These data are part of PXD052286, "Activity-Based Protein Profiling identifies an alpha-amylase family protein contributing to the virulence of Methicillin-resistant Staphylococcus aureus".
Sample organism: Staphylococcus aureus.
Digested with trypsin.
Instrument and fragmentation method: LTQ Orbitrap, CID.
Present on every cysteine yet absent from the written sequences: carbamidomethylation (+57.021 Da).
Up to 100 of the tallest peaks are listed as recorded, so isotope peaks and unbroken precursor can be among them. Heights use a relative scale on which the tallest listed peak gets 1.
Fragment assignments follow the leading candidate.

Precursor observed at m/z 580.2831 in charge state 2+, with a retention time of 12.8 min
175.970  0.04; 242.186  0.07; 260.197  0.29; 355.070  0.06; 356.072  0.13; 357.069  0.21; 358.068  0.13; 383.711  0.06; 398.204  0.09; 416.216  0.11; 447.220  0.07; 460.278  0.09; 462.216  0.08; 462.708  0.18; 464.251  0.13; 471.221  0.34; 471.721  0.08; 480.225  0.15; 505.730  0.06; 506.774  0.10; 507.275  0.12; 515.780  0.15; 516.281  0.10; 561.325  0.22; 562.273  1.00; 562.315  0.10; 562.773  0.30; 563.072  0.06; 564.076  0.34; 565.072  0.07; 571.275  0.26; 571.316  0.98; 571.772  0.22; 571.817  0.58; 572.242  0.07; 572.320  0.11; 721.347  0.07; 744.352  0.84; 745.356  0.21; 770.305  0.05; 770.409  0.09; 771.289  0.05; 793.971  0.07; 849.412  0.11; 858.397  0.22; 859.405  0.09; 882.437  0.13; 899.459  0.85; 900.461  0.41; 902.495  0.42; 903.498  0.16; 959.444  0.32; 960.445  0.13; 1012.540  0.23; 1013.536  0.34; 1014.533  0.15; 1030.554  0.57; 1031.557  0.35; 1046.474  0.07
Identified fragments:
447.220 y4
744.352 y7 +PAE
858.397 y8 +N
959.444 y9 +T
480.225 y9(2+)
1046.474 y10 +S
416.216 b4
471.221 y9-H2O(2+)
398.204 b4-H2O
571.275 p-H2O(2+)
471.721 y9-H2O(2+) iso1
571.772 p-H2O(2+) iso1
745.356 y7 iso1
859.405 y8 iso1
960.445 y9 iso1
Match: ISTNPAENEGK [0.99]
Formula: C47H78N14O20; Precursor error: -0.0 ppm; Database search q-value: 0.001; Residues whose order the peaks leave open: P5-E7, N8-K11